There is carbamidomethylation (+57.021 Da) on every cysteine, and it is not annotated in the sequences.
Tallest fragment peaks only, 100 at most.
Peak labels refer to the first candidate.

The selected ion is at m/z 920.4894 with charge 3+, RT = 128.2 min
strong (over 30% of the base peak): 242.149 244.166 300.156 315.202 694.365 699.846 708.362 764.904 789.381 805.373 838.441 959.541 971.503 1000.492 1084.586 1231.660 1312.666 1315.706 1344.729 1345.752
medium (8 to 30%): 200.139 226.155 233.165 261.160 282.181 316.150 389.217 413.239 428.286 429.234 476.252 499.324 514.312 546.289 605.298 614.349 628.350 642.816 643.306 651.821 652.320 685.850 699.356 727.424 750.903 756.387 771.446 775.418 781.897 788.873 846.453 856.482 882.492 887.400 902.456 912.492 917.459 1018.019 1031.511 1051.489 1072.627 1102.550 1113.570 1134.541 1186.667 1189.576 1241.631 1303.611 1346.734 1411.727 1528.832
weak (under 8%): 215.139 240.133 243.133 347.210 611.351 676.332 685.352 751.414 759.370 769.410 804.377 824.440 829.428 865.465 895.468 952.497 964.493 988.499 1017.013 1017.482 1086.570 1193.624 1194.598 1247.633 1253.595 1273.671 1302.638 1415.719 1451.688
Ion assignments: 244.166 [y2] | 315.202 [y3] | 428.286 [y4] | 499.324 [y5] | 614.349 [y6] | 727.424 [y7] | 856.482 [y8] | 971.503 [y9] | 1084.586 [y10] | 1231.660 [y11] | 1344.729 [y12] | 200.139 [b2] | 347.210 [b3] | 476.252 [b4] | 605.298 [b5] | 676.332 [b6] | 805.373 [b7] | 1134.541 [b10] | 1302.638 [b12] | 651.821 [b12++] | 1415.719 [b13] | 708.362 [b13++] | 764.904 [b14++] | 838.441 [b15++] | 952.497 [b17++] | 1017.013 [b18++] | 226.155 [y2-H2O] | 642.816 [b12-H2O++] | 643.306 [b12-NH3++] | 699.356 [b13-H2O++] | 699.846 [b13-NH3++] | 756.387 [b14-NH3++] | 829.428 [b15-H2O++] | 215.139 [internal-EI-CO] | 233.165 [internal-IF-CO] | 243.133 [internal-EI] | 261.160 [internal-IF] | 282.181 [internal-PAI] | 300.156 [internal-IDA] | 413.239 [internal-IDAI] | 652.320 [b12++ isotope]
Candidate: KAFEEAEKNSPAIIFIDEIDAIAPK
Reliability: almost certain
Competing matches: n/a
Modifications: none
Chemical formula: C126H199N29O40
Precursor mass error: +1.3 ppm
Share of listed intensity explained: 51%
Bonds covered: 19 of 24
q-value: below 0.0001
Source protein: vesicle-fusing ATPase (NEMVEDRAFT_v1g190325, A7SJ61)
Species: Nematostella vectensis
Order taken from the database: K1-A2, K8-S10, P11-A12, P24-K25

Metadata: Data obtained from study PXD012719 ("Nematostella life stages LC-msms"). The sample was prepared from Nematostella vectensis. The protease used was trypsin. The measurements used Q Exactive as the mass spectrometer and HCD for fragmentation.